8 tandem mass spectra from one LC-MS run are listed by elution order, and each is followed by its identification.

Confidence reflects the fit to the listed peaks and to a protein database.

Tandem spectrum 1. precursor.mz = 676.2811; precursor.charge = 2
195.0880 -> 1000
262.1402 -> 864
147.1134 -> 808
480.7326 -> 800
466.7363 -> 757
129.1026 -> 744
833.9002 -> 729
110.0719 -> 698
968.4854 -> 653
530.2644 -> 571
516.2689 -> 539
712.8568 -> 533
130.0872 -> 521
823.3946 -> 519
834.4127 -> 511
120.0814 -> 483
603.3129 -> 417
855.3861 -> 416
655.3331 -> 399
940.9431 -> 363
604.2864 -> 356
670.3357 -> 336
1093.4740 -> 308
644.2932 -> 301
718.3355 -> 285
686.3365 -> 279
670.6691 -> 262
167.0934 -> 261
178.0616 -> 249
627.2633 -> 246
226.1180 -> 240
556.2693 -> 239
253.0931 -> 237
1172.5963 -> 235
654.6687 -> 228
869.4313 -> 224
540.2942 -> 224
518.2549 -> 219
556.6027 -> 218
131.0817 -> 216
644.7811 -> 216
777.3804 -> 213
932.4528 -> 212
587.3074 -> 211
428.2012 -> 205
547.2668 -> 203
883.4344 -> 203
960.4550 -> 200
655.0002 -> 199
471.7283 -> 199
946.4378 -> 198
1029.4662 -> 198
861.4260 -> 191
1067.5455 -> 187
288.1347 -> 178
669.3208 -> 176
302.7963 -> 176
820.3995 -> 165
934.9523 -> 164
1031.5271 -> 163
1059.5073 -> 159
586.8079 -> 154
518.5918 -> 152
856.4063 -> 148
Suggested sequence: GHM[Oxidation]NYEGPGM[Oxidation]AR
Assignment confidence: 90%
PTMs: oxidation on M3 and oxidation on M10
Matched intensity: 14%
Bond coverage: 3 of 11
Precursor neutral mass: 1350.548 Da
Assigned peaks: 110.07: imm(H), 167.09: a2+, 195.09: b2+, 547.27: y5+, 604.29: y6+, 946.44: y9-CH4SO+, 1093.47: y10-CH4SO+
Probable co-eluting peptide: GTFSHRHHVLHDQNVDK, charge 3, m/z 676.34; its peaks: 147.11: y1+, 262.14: y2+, 603.31: y5+, 686.34: b6+, 718.34: y6+, 823.39: b7+, 960.46: b8+, 968.49: y8+, 1067.55: y9+

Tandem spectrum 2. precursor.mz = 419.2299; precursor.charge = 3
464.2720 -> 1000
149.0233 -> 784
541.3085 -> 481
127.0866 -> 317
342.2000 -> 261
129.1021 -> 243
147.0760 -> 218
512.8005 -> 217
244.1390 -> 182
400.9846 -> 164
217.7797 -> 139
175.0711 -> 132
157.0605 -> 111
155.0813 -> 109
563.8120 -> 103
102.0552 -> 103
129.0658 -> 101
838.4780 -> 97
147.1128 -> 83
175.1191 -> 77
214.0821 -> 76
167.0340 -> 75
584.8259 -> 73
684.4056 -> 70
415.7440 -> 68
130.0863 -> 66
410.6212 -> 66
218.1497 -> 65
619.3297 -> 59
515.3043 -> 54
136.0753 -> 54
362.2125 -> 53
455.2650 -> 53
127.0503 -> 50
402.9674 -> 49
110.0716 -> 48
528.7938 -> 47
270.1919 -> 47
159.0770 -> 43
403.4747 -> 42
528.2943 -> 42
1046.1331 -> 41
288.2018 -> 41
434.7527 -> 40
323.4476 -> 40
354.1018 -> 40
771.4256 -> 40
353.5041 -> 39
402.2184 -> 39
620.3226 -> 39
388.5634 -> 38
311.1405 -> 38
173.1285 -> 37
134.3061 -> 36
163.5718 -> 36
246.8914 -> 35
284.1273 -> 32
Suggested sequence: SSGPPTTIPRSR
Assignment confidence: 99%
PTMs: none
Matched intensity: 51%
Bond coverage: 7 of 11
Precursor neutral mass: 1254.668 Da
Assigned peaks: 127.09: int. GP-CO, 147.08: a2+, 155.08: int. GP, 157.06: b2-H2O+, 175.07: b2+, 175.12: y1+, 214.08: b3-H2O+, 244.14: y2-H2O+, 342.20: y9+++, 415.74: y7++, 455.27: y8-H2O++, 464.27: y8++, 512.80: y9++, 515.30: y4+, 541.31: y10++, 584.83: y11++

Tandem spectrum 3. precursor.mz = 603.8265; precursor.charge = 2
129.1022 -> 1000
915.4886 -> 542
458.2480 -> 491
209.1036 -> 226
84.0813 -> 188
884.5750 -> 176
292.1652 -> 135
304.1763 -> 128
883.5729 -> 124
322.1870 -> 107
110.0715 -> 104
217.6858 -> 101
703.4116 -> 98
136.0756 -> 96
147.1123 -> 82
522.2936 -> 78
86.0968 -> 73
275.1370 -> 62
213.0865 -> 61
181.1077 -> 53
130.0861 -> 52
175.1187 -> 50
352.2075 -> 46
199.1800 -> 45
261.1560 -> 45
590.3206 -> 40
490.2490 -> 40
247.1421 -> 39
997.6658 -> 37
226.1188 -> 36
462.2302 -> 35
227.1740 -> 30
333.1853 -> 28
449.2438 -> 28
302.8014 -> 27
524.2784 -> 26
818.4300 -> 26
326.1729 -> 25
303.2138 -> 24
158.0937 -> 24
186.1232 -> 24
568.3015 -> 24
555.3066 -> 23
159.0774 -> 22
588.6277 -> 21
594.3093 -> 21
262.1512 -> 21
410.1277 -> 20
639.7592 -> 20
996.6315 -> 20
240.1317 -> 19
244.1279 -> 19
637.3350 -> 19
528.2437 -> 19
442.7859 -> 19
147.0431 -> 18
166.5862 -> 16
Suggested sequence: YKPDLKEASR
Assignment confidence: 99%
PTMs: none
Matched intensity: 42%
Bond coverage: 9 of 9
Precursor neutral mass: 1205.638 Da
Assigned peaks: 84.08: imm(K-NH3), 86.10: imm(L/I), 136.08: imm(Y), 158.09: y1-NH3+, 175.12: y1+, 262.15: y2+, 275.14: b2-NH3+, 292.17: b2+, 326.17: int. PDL, 333.19: y3+, 352.21: y6++, 449.24: y8-H2O++, 458.25: y8++, 462.23: y4+, 522.29: y9++, 590.32: y5+, 703.41: y6+, 818.43: y7+, 915.49: y8+

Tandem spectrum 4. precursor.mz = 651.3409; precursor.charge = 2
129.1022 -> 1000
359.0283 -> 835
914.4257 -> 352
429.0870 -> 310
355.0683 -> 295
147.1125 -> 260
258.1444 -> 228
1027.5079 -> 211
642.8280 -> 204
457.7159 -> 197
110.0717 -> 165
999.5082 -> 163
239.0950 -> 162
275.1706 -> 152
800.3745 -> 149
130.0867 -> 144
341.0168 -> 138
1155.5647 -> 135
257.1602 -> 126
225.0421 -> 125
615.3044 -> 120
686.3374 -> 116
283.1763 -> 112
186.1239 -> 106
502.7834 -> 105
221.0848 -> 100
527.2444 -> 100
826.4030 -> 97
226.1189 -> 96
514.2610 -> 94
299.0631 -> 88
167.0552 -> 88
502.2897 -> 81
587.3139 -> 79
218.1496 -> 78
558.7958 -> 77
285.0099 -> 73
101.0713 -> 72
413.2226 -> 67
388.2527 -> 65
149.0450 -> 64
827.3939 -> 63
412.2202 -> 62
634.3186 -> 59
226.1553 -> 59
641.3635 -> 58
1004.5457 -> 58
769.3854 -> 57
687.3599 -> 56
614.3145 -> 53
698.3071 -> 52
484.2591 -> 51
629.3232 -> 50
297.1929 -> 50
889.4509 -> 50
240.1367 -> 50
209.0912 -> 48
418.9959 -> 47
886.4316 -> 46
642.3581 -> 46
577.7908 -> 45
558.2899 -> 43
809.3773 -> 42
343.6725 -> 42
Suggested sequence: NRAAAMANNLQK
Assignment confidence: 99%
PTMs: none
Matched intensity: 49%
Bond coverage: 8 of 11
Precursor neutral mass: 1300.667 Da
Assigned peaks: 101.07: imm(Q), 129.10: y1-H2O+, 130.09: y1-NH3+, 147.11: y1+, 257.16: y2-H2O+, 258.14: y2-NH3+, 275.17: y2+, 343.67: b7++, 388.25: y3+, 413.22: b4+, 457.72: b9++, 484.26: b5+, 502.29: y4+, 514.26: b10++, 615.30: b6+, 642.83: precursor-NH3++, 686.34: b7+, 800.37: b8+, 886.43: a9+, 889.45: y8+, 914.43: b9+, 999.51: a10+, 1027.51: b10+, 1155.56: b11+

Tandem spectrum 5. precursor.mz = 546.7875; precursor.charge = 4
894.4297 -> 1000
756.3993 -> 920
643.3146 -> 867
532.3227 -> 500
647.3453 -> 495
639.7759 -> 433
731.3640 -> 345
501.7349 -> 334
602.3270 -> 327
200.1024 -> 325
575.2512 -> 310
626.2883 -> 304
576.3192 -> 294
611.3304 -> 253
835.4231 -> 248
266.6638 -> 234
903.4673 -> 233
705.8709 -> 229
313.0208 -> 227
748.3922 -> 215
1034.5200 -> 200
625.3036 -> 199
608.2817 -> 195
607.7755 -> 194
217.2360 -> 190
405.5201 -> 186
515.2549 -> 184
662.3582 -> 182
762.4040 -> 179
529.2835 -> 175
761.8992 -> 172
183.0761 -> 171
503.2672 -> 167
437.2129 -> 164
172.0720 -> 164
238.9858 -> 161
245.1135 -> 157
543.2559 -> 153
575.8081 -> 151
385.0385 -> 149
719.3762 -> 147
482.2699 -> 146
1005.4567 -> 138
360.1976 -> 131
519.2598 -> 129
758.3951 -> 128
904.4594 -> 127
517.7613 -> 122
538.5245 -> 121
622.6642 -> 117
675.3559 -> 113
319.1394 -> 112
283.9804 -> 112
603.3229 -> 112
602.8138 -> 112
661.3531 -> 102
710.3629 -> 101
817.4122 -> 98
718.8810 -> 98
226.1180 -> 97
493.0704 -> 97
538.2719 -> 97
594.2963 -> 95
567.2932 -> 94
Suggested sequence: NGFTLHRNPIAQSTDGARTK
Assignment confidence: 99%
PTMs: none
Matched intensity: 32%
Bond coverage: 10 of 19
Precursor neutral mass: 2183.121 Da
Assigned peaks: 172.07: b2+, 266.66: y5++, 319.14: b3+, 515.25: b5-H2O+, 517.76: y10++, 519.26: b9++, 532.32: y5+, 567.29: b10-NH3++, 575.81: b10++, 594.30: b17+++, 602.33: b11-H2O++, 602.81: b11-NH3++, 611.33: b11++, 622.66: y17+++, 647.35: y6+, 675.36: b12++, 710.36: b13-NH3++, 718.88: b13++, 719.38: b13++ iso1, 731.36: y7-NH3+, 748.39: y7+, 817.41: y8-H2O+, 835.42: y8+, 1034.52: y10+

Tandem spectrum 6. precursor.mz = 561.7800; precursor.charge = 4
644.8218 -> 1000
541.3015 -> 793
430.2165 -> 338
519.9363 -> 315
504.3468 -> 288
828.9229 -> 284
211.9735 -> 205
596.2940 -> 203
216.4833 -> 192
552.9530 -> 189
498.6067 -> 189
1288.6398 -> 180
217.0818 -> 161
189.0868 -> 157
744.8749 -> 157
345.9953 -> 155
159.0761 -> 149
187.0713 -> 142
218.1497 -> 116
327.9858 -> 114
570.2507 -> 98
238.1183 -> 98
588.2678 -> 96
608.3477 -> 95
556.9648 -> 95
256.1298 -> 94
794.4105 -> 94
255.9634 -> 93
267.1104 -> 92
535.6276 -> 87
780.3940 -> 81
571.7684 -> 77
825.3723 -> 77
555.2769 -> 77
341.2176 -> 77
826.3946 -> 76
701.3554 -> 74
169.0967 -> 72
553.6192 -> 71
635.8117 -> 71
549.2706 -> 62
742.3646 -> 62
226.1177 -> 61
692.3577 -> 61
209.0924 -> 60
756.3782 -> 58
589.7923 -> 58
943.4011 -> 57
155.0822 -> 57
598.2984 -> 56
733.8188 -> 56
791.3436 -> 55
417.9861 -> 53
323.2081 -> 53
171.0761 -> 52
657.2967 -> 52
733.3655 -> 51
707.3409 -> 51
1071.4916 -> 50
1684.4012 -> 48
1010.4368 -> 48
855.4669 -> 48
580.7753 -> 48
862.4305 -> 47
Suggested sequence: GEGGTSVPASLPGGSKEEEEKAK
Assignment confidence: 90%
PTMs: none
Matched intensity: 48%
Bond coverage: 9 of 22
Precursor neutral mass: 2243.091 Da
Assigned peaks: 155.08: int. PG, 159.08: a2+, 169.10: int. PA, 171.08: int. TS-H2O, 187.07: b2+, 189.09: int. TS, 218.15: y2+, 238.12: int. PAS-H2O, 256.13: int. PAS, 430.22: y12+++, 552.95: y16+++, 570.25: b7-H2O+, 588.27: b7+, 596.29: y11++, 635.81: y12-H2O++, 644.82: y12++, 692.36: y13-H2O++, 701.36: y13++, 733.37: y6+, 744.87: y14++, 756.38: b17++, 780.39: y15++, 825.37: b10-H2O+, 828.92: y16++, 1288.64: y12+

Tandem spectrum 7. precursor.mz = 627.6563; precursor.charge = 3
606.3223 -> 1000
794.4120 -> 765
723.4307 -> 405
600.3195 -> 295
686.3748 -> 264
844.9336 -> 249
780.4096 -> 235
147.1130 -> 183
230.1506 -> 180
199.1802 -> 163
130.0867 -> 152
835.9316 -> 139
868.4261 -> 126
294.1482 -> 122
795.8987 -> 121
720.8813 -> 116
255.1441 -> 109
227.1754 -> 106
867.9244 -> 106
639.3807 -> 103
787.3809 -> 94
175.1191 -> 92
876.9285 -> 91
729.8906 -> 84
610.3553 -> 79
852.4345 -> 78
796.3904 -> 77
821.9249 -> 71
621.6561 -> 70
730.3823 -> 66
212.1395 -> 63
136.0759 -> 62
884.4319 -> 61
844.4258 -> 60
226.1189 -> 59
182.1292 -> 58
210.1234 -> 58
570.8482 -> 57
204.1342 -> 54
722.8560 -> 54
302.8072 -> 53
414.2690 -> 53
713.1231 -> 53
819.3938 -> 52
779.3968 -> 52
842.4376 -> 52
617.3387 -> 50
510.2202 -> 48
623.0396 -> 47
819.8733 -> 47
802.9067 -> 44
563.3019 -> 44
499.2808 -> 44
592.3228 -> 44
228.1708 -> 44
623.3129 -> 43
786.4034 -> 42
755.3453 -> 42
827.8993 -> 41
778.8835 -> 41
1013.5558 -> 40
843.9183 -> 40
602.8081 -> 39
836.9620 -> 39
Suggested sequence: LLEYLRTRPNDSEM[Oxidation]K
Assignment confidence: 90%
PTMs: oxidation on M14
Matched intensity: 53%
Bond coverage: 6 of 14
Precursor neutral mass: 1879.947 Da
Assigned peaks: 130.09: y1-NH3+, 136.08: imm(Y), 147.11: y1+, 199.18: a2+, 227.18: b2+, 230.15: y2-CH4SO+, 294.15: y2+, 510.22: y4+, 606.32: precursor-CH4SO+++, 621.66: precursor-H2O+++, 686.37: b11++, 720.88: b12-H2O++, 729.89: b12++, 794.41: b13++, 795.90: y13-CH4SO++, 819.39: y13-NH3++, 827.90: y13++, 852.43: y14-CH4SO++, 867.92: b14++, 868.43: b14++ iso1, 884.43: y14++

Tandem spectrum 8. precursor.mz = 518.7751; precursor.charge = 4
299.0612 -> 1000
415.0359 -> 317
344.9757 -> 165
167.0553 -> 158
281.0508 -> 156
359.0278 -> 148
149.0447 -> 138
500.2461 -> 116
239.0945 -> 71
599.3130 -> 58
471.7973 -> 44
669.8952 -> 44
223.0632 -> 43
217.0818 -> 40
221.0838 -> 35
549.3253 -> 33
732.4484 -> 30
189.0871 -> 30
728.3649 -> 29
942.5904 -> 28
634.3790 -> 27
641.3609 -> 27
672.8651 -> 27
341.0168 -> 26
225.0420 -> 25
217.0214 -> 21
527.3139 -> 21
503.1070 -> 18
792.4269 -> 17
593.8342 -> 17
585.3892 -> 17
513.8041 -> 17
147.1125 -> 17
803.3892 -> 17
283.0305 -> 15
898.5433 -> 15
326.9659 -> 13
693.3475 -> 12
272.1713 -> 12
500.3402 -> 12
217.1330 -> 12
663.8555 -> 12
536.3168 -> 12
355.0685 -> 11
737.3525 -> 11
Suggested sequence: RDLDVEGTDEPIFGKKPR
Assignment confidence: 90%
PTMs: none
Matched intensity: 14%
Bond coverage: 9 of 17
Precursor neutral mass: 2071.071 Da
Assigned peaks: 272.17: y2+, 471.80: y8++, 500.25: b4+, 527.31: y9-H2O++, 536.32: y9++, 585.39: y5+, 593.83: y10++, 599.31: b5+, 663.86: y12-H2O++, 672.87: y12++, 728.36: b6+, 732.45: y6+, 942.59: y8+

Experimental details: organism=Mus musculus. Sample conditions: strain: NRAS-mutated mouse melanoma cells; material: cultured melanoma cells; medium: HAM F-12 with 10% fetal bovine serum; extract: anti-ARAF immunoprecipitation, on-bead tryptic digest. Proteins were subjected to digestion with trypsin. Spectra were recorded on Q Exactive HF-X using HCD fragmentation.